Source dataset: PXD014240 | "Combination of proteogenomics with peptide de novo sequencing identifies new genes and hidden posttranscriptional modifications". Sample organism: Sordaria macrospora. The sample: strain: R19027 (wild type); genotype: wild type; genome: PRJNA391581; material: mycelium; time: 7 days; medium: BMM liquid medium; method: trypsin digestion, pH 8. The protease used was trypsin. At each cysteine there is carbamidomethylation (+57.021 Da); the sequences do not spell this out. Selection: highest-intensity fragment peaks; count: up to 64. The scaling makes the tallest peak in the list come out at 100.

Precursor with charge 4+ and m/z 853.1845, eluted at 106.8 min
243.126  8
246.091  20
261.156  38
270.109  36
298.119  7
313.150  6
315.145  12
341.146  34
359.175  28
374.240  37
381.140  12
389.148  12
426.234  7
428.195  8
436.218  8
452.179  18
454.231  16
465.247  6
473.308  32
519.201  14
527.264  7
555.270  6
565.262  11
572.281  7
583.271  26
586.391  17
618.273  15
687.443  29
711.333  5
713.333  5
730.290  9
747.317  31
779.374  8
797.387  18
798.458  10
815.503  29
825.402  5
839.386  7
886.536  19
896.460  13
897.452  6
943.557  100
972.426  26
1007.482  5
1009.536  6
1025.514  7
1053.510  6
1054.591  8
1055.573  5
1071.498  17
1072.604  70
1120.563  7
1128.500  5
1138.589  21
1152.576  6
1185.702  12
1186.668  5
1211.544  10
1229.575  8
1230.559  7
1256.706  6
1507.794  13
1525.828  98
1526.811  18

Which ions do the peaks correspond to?
261.16 y3 +GGK, 374.24 y4 +L, 473.31 y5 +V, 586.39 y6 +I, 687.44 y7 +T, 815.50 y8 +Q, 886.54 y9 +A, 943.56 y10 +G, 1072.60 y11 +E, 1185.70 y12 +L, 1256.71 y13 +A, 1525.83 y16 +PGD, 246.09 b2 +NM, 359.18 b3 +L, 519.20 b4 +C, 618.27 b5 +V, 747.32 b6 +E, 972.43 b9 +PGA, 1071.50 b10 +V, 1128.50 b11 +G, 1229.58 b12 +T, 798.46 y8-NH3, 1054.59 y11-H2O, 1055.57 y11-NH3, 1507.79 y16-H2O, 730.29 b6-NH3, 1211.54 b12-H2O, 270.11 PGD internal, 315.15 WQ internal, 341.15 PGDA internal, 389.15 CVE internal, 454.23 PGDAL internal, 583.27 PGDALE internal

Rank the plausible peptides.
{"NMLCVEPGAVGTWQVLEPGDALEGAQTIVLGGK": 0.99}